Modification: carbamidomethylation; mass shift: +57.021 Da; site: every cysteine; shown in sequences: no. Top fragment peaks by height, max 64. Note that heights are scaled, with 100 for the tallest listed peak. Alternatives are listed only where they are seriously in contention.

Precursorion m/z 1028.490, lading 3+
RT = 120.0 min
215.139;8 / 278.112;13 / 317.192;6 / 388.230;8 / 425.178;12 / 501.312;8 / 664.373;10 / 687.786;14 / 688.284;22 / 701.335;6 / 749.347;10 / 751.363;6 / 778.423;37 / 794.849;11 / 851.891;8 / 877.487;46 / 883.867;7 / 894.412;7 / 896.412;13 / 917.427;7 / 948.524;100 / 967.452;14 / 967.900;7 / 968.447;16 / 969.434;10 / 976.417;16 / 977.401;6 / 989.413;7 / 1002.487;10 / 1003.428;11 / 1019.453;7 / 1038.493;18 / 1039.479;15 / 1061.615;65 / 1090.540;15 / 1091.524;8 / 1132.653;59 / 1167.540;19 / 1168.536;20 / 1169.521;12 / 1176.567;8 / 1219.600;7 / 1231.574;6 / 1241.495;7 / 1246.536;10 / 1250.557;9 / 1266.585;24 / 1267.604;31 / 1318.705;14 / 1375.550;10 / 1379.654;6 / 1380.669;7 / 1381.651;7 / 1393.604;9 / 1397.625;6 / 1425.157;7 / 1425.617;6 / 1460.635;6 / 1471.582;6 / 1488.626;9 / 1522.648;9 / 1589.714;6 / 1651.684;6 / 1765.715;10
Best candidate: YNFYSEKEANFEENWAIAVNYLAAAR, 99%
Formula: C142H199N35O43; Calculated monoisotopic mass: 3082.4461 Da; Intensity explained: 50%; Bond coverage: 16 of 25; Protein: Protein LEG1 homolog (Leg1, Q8C6C9); Protein positions: 226-251
Assignments: 278.112 b2, 317.192 y3, 388.230 y4, 425.178 b3, 501.312 y5, 664.373 y6, 778.423 y7, 877.487 y8, 948.524 y9, 967.900 b15-NH3^2, 976.417 b15^2, 1003.428 b16-NH3^2, 1061.615 y10, 1132.653 y11, 1246.536 b10, 1318.705 y12, 1393.604 b11, 1522.648 b12, 1651.684 b13, 1765.715 b14

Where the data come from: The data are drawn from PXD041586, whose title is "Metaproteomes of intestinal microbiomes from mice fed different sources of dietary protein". Study of how the source of dietary protein changes gut microbiota composition and function in mice, using metaproteomics of fecal samples. Conventional and germ-free C57BL/6J mice were fed a series of defined diets (soy, casein, brown rice, yeast, pea, egg white protein at 20% or 40%) for one week each, with feces collected at the end of each week. Proteins were subjected to digestion with trypsin. Instrument: Q Exactive HF (fragmentation by HCD).